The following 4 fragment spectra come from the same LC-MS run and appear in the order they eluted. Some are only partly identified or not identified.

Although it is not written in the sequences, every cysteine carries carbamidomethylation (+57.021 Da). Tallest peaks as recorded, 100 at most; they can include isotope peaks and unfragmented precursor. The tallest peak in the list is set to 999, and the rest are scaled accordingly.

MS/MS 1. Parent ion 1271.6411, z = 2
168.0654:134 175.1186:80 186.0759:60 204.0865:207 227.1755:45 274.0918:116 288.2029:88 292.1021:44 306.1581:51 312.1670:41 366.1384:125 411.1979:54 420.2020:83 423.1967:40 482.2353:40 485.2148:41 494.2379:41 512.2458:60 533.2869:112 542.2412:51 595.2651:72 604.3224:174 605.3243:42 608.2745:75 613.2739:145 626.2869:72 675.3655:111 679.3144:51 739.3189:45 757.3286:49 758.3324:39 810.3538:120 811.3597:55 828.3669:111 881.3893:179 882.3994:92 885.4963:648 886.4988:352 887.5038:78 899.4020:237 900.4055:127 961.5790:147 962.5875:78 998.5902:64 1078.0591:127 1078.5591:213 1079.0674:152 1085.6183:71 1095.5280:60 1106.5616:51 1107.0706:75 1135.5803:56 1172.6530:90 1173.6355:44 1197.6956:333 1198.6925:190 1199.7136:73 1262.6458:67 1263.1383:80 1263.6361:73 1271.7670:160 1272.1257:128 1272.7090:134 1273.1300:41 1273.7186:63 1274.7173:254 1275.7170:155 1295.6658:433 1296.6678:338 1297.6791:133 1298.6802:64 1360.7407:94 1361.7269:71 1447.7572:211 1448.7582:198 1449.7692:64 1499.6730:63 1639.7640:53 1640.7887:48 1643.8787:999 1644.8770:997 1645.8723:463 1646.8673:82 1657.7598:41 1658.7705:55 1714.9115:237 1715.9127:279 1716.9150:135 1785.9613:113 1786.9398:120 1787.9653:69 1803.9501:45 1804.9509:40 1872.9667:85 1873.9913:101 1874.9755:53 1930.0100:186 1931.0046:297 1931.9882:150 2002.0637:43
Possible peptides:
- MAAGGPGAGSAAPVSSTSSLPLAALNMR (confidence 0.99)
Formula: C106H180N32O36S2
Intensity explained: 64%
Interpreted peaks:
175.12: y1
306.16: y2
420.20: y3
485.21: b6
533.29: y4
542.24: b7
595.27: b8-H2O
604.32: y5
605.32: y5 isotope
613.27: b8
675.37: y6
739.32: b10-H2O
757.33: b10
758.33: b10 isotope
810.35: b11-H2O
811.36: b11-H2O isotope
828.37: b11
881.39: b12-H2O
882.40: b12-H2O isotope
885.50: y8
886.50: y8 isotope
887.50: y8 2nd isotope
899.40: b12
900.41: b12 isotope
998.59: y9
1078.06: y23^2
1078.56: y23^2 isotope
1079.07: y23^2 2nd isotope
1085.62: y10
1095.53: b14
1106.56: y24^2
1107.07: y24^2 isotope
1172.65: y11
1262.65: precursor-H2O^2
1263.14: precursor-H2O^2 isotope
1263.64: precursor-H2O^2 2nd isotope
1360.74: y13
1447.76: y14
1448.76: y14 isotope
1449.77: y14 2nd isotope
1639.76: b20-H2O
1643.88: y16
1644.88: y16 isotope
1645.87: y16 2nd isotope
1646.87: y16 3rd isotope
1657.76: b20
1658.77: b20 isotope
1714.91: y17
1715.91: y17 isotope
1716.92: y17 2nd isotope
1785.96: y18
1872.97: y19
1930.01: y20
1931.00: y20 isotope

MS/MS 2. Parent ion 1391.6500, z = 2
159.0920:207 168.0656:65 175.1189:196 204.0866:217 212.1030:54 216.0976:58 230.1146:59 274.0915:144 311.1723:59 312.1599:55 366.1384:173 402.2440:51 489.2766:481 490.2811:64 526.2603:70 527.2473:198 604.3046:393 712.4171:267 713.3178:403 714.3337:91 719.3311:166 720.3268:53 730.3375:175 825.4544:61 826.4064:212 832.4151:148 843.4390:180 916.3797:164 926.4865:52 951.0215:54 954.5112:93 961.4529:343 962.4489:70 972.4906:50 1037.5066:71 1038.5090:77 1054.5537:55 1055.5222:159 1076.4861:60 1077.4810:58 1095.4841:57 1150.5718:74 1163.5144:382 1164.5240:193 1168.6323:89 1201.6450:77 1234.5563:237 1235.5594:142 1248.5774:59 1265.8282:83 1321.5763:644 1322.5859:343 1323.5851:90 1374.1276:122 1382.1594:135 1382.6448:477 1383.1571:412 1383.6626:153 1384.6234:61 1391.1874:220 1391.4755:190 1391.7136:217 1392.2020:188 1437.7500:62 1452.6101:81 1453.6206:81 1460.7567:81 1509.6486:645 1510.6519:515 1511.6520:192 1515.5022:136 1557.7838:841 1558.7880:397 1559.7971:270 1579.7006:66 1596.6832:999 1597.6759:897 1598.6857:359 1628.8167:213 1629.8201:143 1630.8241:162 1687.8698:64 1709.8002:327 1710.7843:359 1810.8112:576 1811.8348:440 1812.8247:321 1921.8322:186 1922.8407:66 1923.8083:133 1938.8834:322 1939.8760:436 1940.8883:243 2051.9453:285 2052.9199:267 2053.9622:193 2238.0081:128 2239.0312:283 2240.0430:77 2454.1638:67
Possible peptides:
- QTVSQWLQ[Deamidated]TLSGMSASDELDDSQVR (confidence 0.50)
- QTVSQWLQTLSGMSASDELDDSQVR at M+1 (confidence 0.50)
Interpreted peaks under the best match:
159.09: imm(W)
175.12: y1
212.10: b2-H2O
216.10: internal SQ
230.11: b2
311.17: b3-H2O
312.16: b3-NH3
402.24: y3
489.28: y4
490.28: y4 isotope
526.26: b5-H2O
527.25: b5-NH3
604.30: y5
713.32: b6-NH3
719.33: y6
730.34: b6
826.41: b7-NH3
832.42: y7
843.44: b7
961.45: y8
962.45: y8 isotope
972.49: b8
1055.52: b9-H2O
1076.49: y9
1077.48: y9 isotope
1163.51: y10
1164.52: y10 isotope
1234.56: y11
1235.56: y11 isotope
1321.58: y12
1322.59: y12 isotope
1323.59: y12 2nd isotope
1382.64: precursor-H2O^2
1383.16: precursor-H2O^2 isotope
1383.66: precursor-H2O^2 2nd isotope
1452.61: y13
1453.62: y13 isotope
1509.65: y14
1510.65: y14 isotope
1511.65: y14 2nd isotope
1596.68: y15
1597.68: y15 isotope
1598.69: y15 2nd isotope
1810.81: y17
1921.83: y18-H2O
1922.84: y18-H2O isotope
1939.88: y18
1940.89: y18 isotope
2052.92: y19
2239.03: y20
2240.04: y20 isotope

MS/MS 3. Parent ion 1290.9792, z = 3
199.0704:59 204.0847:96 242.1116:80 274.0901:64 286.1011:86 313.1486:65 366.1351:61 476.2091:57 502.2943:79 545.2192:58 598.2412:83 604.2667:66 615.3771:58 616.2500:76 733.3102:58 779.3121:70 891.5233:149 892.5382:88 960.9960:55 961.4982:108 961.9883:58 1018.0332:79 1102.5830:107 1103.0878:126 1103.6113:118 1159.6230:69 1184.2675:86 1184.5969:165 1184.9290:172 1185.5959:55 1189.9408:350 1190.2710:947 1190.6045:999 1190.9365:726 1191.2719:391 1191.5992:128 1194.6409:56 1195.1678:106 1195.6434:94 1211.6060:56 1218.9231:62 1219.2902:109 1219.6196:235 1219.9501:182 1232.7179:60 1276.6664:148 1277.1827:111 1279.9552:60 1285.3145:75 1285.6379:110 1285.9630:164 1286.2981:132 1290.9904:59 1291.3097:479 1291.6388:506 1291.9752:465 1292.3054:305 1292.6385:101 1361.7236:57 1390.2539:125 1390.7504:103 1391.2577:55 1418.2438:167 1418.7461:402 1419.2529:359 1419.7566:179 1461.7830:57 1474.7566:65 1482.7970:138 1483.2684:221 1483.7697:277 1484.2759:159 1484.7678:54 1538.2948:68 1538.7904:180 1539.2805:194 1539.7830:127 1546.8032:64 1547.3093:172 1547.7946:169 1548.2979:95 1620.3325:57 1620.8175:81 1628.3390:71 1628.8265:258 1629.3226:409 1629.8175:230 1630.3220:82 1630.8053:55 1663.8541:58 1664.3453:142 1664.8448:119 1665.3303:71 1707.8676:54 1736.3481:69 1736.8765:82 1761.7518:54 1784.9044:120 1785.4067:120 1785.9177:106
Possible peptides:
- DTSPGSAYQEGGGLYALGLIHANHGGDIIDYLLNQLK (confidence 0.90)
Formula: C172H264N46O56
Intensity explained: 48%
Interpreted peaks:
199.07: b2-H2O
242.11: internal SPG
286.10: b3-H2O
313.15: internal PGSA
476.21: internal PGSAY
502.29: y4
545.22: b6
598.24: b7-H2O
604.27: internal PGSAYQ
615.38: y5
616.25: b7
779.31: b8
891.52: y7
961.00: y17^2
961.50: y17^2 isotope
1102.58: y20^2
1103.09: y20^2 isotope
1189.94: y34^3
1190.27: y34^3 isotope
1190.60: y34^3 2nd isotope
1190.94: y34^3 3rd isotope
1194.64: y22^2
1232.72: y10
1285.31: precursor-NH3^3
1285.64: precursor-NH3^3 isotope
1285.96: precursor-NH3^3 2nd isotope
1286.30: precursor-NH3^3 3rd isotope
1418.24: y27^2
1418.75: y27^2 isotope
1419.25: y27^2 2nd isotope
1419.76: y27^2 3rd isotope
1461.78: y13
1482.80: y28^2
1538.29: y29-NH3^2
1538.79: y29-NH3^2 isotope
1539.28: y29-NH3^2 2nd isotope
1539.78: y29-NH3^2 3rd isotope
1546.80: y29^2
1547.31: y29^2 isotope
1628.34: y30^2
1663.85: y31^2
1664.35: y31^2 isotope
1664.84: y31^2 2nd isotope

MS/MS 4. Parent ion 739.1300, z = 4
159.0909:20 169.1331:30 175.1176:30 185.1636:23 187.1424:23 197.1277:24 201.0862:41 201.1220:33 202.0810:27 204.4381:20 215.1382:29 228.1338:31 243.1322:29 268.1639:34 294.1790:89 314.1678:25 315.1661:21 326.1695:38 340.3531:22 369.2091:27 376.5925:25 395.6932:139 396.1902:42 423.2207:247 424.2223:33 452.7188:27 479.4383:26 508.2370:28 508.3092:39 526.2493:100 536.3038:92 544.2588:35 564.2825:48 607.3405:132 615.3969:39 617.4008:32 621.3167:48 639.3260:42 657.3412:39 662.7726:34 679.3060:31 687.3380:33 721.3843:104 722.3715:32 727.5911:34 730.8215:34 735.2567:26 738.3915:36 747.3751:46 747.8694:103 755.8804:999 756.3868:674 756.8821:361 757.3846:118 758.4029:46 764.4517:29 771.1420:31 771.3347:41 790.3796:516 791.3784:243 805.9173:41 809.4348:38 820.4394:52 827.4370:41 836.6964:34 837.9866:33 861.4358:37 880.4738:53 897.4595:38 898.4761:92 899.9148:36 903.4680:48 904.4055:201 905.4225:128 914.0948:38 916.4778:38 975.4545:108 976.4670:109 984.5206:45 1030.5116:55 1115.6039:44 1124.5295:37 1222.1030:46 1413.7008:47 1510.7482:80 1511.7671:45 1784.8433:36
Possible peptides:
- EAIETIVAAMSN[Deamidated]LVPPVELANPENQFR (confidence 0.95)
Formula: C130H209N33O43S
Intensity explained: 70%
Interpreted peaks:
169.13: internal VP-CO
175.12: y1
187.14: internal TI-CO
197.13: internal VP
201.09: b2
215.14: internal TI
243.13: internal IE
294.18: internal VPP
314.17: b3
326.17: internal PVE
395.69: y6^2
423.22: internal PPVE
424.22: internal PPVE isotope
452.72: y7^2
526.25: b5-H2O
536.30: internal PPVEL
544.26: b5
564.28: y4
607.34: internal PPVELA
639.33: b6-H2O
657.34: b6
747.38: y13-NH3^2
755.88: y13^2
756.39: y13^2 isotope
756.88: y13^2 2nd isotope
757.38: y13^2 3rd isotope
790.38: y6
791.38: y6 isotope
809.43: b8-H2O
827.44: b8
880.47: b9-H2O
898.48: b9
904.41: y7
975.45: y8
1413.70: y12
1510.75: y13

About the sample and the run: In terms of species, the sample is from Homo sapiens. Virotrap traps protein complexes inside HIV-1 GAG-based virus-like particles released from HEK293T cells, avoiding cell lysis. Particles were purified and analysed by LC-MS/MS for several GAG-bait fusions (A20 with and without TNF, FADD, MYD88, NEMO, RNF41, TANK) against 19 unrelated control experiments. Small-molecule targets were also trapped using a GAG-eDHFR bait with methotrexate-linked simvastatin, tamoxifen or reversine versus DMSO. Experimental condition: strain: HEK293T; material: virus-like particles; genotype: GAG-MYD88 bait. Proteins were proteolysed with trypsin. The peptide ions were fragmented by HCD.